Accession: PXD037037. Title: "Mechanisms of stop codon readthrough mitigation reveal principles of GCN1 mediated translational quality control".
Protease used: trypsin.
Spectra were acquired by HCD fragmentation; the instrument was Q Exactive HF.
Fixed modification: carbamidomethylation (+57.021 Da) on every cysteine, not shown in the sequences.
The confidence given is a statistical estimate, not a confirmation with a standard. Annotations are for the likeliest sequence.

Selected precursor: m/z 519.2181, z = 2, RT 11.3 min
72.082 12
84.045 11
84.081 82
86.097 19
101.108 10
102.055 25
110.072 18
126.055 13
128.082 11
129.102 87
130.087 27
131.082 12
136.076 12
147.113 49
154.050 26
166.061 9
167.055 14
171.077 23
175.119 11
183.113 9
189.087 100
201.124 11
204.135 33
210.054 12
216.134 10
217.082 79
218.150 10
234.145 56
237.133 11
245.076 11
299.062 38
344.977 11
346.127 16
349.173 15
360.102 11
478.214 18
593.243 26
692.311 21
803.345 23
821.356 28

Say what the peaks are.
[(72.082, "immonium V"), (84.045, "immonium E-H2O"), (84.081, "immonium K-NH3"), (101.108, "immonium K"), (102.055, "immonium E"), (129.102, "y1-H2O"), (130.087, "y1-NH3"), (147.113, "y1"), (189.087, "a2"), (216.134, "y2-H2O"), (217.082, "b2"), (234.145, "y2"), (245.076, "int DE"), (346.127, "b3"), (349.173, "y3"), (360.102, "int DED"), (478.214, "y4"), (593.243, "y5"), (692.311, "y6"), (803.345, "y7-H2O"), (821.356, "y7")]

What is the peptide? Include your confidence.
1. SEEVDEDSK - 99%